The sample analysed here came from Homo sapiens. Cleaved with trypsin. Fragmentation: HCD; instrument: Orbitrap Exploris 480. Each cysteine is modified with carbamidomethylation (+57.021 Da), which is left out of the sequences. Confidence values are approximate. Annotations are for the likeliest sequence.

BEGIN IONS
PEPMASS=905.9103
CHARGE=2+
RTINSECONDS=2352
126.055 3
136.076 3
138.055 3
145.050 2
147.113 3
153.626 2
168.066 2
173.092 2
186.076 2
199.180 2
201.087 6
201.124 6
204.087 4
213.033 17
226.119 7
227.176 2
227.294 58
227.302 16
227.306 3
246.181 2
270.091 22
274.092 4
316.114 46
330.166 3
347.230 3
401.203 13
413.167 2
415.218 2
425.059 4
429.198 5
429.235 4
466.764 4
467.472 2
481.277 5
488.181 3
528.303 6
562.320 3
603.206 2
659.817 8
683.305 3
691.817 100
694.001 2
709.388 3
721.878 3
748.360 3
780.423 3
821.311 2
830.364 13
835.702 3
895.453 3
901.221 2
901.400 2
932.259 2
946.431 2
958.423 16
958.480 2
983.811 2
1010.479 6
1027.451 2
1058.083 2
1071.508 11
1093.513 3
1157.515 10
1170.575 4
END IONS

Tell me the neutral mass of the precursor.
By the relation M = (m/z − 1.00728) × 2, M is 1809.806 Da.

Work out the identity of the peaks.
147.11 [y1]; 246.18 [y2]; 347.23 [y3]; 562.32 [y5]; 709.39 [y6]; 780.42 [y7]; 895.45 [y8]; 1010.48 [y9]; 1157.52 [y10]; 691.82 [y12^2]; 748.36 [y13^2]; 201.09 [b2]; 316.11 [b3]; 429.20 [b4]; 1093.51 [y10-64]; 659.82 [y12-64^2]; 683.31 [y12-17^2]; 173.09 [a2]; 401.20 [a4]; 201.12 [internal TV]; 226.12 [internal PQ]; 488.18 [internal PQM(ox)D]; 603.21 [internal PQM(ox)DD]

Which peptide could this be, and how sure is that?
#1 AEDIPQM(ox)DDAFSQTVK (99%)

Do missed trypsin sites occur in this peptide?
Missed cleavages: none.

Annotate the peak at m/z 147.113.
Assignment for m/z 147.113: y1, i.e. the last residue (K), charge 1+.

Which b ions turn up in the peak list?
b2, b3 and b4.